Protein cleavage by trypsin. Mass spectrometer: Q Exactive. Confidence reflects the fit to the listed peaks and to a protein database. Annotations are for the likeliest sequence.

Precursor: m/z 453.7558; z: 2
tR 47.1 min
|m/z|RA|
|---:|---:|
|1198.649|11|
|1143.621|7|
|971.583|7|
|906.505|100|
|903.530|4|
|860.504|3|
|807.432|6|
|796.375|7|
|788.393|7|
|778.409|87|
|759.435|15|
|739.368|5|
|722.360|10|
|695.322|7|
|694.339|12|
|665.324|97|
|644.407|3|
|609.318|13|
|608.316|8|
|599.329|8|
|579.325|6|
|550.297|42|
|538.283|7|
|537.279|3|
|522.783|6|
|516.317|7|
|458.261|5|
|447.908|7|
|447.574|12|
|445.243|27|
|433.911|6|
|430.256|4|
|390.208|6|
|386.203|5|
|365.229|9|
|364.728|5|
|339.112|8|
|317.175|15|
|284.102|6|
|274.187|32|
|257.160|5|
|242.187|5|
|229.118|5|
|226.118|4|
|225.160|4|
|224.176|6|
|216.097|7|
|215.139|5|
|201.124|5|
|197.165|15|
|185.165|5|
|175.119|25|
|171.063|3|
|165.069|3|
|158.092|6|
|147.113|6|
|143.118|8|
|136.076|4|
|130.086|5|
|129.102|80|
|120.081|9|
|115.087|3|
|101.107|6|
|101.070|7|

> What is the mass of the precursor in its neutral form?
905.497 Da, from (m/z − 1.00728) × 2.

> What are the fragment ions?
101.107 (a1); 120.081 (imm(F)); 158.092 (y1-NH3); 175.119 (y1); 201.124 (int LD-CO); 224.176 (b2-H2O); 225.160 (b2-NH3); 229.118 (int LD); 242.187 (b2); 257.160 (y2-NH3); 274.187 (y2); 386.203 (y3-NH3); 445.243 (prec-NH3++); 550.297 (y4); 665.324 (y5); 778.409 (y6); 906.505 (prec)

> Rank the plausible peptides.
#1 KLDFEVR (high, 99%)
Probably co-isolated: M(ox)QDLVDKLQQK, charge 3, m/z 454.57; its peaks: 147.113 (y1); 516.317 (y4); 644.407 (y5); 759.435 (y6); 971.583 (y8)